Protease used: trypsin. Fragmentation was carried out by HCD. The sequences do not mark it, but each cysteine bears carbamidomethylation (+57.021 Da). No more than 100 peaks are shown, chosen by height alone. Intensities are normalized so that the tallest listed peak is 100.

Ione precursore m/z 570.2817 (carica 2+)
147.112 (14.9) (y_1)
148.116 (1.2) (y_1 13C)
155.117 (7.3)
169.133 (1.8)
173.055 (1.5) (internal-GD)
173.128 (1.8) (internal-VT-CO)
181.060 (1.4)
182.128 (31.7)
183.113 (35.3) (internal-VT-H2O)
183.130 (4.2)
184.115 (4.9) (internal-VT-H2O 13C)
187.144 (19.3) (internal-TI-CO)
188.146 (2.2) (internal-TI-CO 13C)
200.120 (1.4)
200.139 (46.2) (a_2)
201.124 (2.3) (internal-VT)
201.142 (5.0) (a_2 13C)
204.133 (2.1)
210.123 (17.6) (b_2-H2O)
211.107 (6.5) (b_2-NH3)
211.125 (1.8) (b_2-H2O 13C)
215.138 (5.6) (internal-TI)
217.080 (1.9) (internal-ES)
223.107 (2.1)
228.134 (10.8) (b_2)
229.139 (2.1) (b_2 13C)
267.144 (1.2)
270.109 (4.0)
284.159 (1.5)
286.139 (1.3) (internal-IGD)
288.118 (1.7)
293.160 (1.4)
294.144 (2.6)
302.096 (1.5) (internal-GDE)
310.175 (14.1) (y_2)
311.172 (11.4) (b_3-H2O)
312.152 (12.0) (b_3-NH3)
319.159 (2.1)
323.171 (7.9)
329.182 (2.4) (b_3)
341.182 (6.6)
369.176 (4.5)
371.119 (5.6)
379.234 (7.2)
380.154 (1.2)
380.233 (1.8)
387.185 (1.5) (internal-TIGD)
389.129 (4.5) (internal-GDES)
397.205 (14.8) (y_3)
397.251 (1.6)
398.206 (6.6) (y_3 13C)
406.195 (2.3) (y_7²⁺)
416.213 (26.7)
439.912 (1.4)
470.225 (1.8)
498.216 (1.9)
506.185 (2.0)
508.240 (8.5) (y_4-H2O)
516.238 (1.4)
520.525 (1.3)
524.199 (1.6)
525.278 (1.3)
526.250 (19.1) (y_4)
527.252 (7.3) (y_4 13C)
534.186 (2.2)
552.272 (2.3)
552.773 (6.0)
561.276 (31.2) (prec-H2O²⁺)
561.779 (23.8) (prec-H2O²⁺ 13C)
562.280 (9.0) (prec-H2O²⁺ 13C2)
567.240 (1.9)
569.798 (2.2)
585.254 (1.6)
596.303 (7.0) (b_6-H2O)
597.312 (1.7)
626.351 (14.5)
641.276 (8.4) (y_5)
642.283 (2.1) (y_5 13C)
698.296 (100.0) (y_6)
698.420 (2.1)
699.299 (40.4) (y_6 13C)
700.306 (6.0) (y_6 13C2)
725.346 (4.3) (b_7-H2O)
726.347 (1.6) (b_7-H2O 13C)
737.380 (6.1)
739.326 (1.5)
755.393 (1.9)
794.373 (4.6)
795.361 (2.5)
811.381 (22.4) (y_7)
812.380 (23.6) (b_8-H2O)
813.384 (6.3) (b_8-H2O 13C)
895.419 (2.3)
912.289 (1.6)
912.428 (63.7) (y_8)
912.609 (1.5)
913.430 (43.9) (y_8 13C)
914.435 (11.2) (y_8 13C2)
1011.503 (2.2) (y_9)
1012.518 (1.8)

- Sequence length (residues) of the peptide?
  Number of residues: 10.

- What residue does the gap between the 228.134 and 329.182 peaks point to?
  They sit 101.048 apart, and that matches threonine (T) (residue mass 101.048).

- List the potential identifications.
  1. QVTIGDESYK, near certain, 99%

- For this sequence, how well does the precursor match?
  The computed m/z is 570.2826; the error is therefore -1.6 ppm.

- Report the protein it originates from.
  ATPase (B9G79_05365, A0A1Z3ND71, Bdellovibrio bacteriovorus), residues 133 to 142.

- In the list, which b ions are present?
  b2 and b3.